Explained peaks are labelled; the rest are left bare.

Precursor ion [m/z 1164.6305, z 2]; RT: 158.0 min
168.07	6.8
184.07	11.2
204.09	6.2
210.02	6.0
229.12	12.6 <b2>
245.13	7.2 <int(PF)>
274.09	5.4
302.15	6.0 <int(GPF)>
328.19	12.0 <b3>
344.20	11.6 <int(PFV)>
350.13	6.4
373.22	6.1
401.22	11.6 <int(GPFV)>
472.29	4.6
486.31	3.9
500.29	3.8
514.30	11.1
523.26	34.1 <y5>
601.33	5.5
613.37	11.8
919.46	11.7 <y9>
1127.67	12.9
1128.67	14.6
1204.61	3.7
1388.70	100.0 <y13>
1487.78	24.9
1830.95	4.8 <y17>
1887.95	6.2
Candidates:
1. EVVLGPFVVPVC[Carbamidomethyl]LPALDGSFGR (strong)
PTMs: carbamidomethylation on C12
Formula: C108H170N26O29S
Monoisotopic mass: 2327.2348 Da
Precursor error: +5.0 ppm
Cleavages seen: 6 of 21
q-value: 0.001
Measured neutral mass: 2327.246 Da

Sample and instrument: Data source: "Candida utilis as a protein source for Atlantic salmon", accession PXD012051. The sample analysed here came from Salmo salar. Conditions of this sample: material: blood plasma. Proteins were proteolysed with trypsin. Which instrument? Q Exactive.